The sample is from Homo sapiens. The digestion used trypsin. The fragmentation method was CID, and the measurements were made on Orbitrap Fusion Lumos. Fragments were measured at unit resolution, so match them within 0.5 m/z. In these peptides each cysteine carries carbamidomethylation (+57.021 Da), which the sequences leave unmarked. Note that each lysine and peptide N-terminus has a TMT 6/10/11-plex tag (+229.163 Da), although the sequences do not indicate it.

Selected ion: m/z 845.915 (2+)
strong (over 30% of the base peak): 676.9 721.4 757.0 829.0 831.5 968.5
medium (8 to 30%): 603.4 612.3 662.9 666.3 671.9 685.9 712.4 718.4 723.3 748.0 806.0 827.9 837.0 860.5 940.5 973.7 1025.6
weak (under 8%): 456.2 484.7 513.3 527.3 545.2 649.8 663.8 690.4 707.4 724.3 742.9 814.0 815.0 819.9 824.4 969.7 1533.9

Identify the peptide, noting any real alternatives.
QCSILHGPTFAAC
Match probability: 99%
Other possibilities: n/a

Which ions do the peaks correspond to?
757.0 = b12++; 721.4 = b11++; 968.5 = b6; 831.5 = b5; 676.9 = b10-H2O++; 723.3 = y7; 718.4 = b4; 685.9 = b10++; 1025.6 = b7; 603.4 = b9-H2O++; 860.5 = y8; 837.0 = p-H2O++; 712.4 = b11-H2O++; 748.0 = b12-H2O++; 612.3 = b9++; 666.3 = y6; 940.5 = a6; 973.7 = y9; 513.3 = b7++; 969.7 = b6 isotope; 484.7 = b6++; 724.3 = y7 isotope; 690.4 = a4

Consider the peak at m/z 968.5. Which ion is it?
m/z: 968.5 | Ion: b6 | Description: the first 6 residues (QCSILH), charge 1+